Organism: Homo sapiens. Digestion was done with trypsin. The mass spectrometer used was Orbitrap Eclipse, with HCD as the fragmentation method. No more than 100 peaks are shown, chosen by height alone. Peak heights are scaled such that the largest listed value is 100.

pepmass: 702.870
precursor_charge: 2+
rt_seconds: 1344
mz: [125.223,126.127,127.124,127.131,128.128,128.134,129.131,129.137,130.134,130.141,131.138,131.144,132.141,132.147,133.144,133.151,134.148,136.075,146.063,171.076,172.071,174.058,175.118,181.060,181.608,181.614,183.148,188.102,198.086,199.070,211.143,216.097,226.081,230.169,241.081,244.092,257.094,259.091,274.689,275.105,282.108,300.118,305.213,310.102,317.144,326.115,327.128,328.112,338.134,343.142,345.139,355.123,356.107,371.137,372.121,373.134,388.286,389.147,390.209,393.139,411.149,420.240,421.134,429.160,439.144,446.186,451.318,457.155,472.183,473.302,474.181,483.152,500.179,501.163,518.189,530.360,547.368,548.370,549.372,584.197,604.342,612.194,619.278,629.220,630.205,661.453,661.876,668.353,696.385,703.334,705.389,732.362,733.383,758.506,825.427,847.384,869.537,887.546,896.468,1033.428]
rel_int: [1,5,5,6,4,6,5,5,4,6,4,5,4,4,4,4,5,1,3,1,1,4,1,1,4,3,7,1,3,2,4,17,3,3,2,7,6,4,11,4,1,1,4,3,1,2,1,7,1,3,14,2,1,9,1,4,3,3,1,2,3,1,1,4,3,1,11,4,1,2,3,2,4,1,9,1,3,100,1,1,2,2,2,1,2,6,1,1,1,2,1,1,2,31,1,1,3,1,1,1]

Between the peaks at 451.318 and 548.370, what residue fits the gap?
Delta = 97.052; match: proline (P) (residue mass 97.053).

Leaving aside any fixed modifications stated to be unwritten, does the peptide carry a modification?
Yes: acetylation on the N-terminus and a TMTpro tag on K9.

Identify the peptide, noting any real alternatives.
[+42.0106]-MTNEEPLPK[+304.2071]
Assignment confidence: high

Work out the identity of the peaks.
126.127 = reporter ion; 127.124 = reporter ion; 127.131 = reporter ion; 128.128 = reporter ion; 128.134 = reporter ion; 129.131 = reporter ion; 129.137 = reporter ion; 130.134 = reporter ion; 130.141 = reporter ion; 131.138 = reporter ion; 131.144 = reporter ion; 132.141 = reporter ion; 132.147 = reporter ion; 133.144 = reporter ion; 133.151 = reporter ion; 134.148 = reporter ion; 146.063 = a1+; 174.058 = b1+; 183.148 = int. PL-CO; 188.102 = int. TN-CO; 198.086 = int. TN-H2O; 211.143 = int. PL; 216.097 = int. TN; 226.081 = int. NE-H2O; 241.081 = int. EE-H2O; 244.092 = int. NE; 257.094 = b2-H2O+; 259.091 = int. EE; 275.105 = b2+; 305.213 = whole tag; 327.128 = int. TNE-H2O; 345.139 = int. TNE; 355.123 = int. NEE-H2O; 371.137 = b3-H2O+; 372.121 = b3-NH3+; 373.134 = int. NEE; 389.147 = b3+; 451.318 = y1+; 474.181 = int. TNEE; 500.179 = b4-H2O+; 501.163 = b4-NH3+; 518.189 = b4+; 530.360 = y2-H2O+; 548.370 = y2+; 549.372 = y2+ isotope; 629.220 = b5-H2O+; 630.205 = b5-NH3+; 661.453 = y3+; 758.506 = y4+; 869.537 = y5-H2O+; 887.546 = y5+

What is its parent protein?
Pre-mRNA-splicing regulator WTAP (WTAP, Q15007), residues 1 to 9.